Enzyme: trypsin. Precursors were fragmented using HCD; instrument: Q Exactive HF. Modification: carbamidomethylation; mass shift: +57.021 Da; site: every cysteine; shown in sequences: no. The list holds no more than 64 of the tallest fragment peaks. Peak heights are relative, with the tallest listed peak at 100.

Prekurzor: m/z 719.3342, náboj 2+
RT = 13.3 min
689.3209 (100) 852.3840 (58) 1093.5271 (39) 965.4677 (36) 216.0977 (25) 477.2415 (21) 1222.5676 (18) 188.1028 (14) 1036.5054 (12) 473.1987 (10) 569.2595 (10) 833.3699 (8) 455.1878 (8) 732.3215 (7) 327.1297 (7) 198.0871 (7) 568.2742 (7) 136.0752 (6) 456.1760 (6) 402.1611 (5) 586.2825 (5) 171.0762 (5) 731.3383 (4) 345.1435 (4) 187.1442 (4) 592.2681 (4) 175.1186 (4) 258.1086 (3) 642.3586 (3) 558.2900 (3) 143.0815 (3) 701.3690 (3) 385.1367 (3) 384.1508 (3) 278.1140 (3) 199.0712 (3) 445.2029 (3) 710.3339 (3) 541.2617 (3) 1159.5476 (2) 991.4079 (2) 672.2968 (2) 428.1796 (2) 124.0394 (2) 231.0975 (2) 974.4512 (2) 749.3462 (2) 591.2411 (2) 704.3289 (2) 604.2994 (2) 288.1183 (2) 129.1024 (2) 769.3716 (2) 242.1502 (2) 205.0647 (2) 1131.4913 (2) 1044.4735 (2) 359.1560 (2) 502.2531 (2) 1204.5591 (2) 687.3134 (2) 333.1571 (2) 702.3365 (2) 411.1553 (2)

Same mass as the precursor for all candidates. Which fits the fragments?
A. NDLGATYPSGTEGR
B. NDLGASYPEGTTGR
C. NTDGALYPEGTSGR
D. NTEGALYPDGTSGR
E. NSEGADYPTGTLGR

D, sequence NTEGALYPDGTSGR. Ion types: b and y; matched: 1 for A, 1 for B, 4 for C, 15 for D and 1 for E.

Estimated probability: 0.99
Assignments:
136.0752: imm. Y
175.1186: y1
188.1028: a2
198.0871: b2-H2O
199.0712: b2-NH3
216.0977: b2
231.0975: int. TE
242.1502: int. GAL
258.1086: int. EGA
288.1183: int. TEG
327.1297: b3-H2O
345.1435: b3
359.1560: int. TEGA
384.1508: b4-H2O
385.1367: b4-NH3
402.1611: b4
445.2029: a5
455.1878: b5-H2O
456.1760: b5-NH3
473.1987: b5
477.2415: y5
558.2900: a6
568.2742: b6-H2O
569.2595: b6-NH3
586.2825: b6
592.2681: y6
672.2968: y7-NH3
689.3209: y7
710.3339: p-H2O²⁺
731.3383: b7-H2O
732.3215: b7-NH3
749.3462: b7
852.3840: y8
965.4677: y9
1036.5054: y10
1093.5271: y11
1204.5591: y12-H2O
1222.5676: y12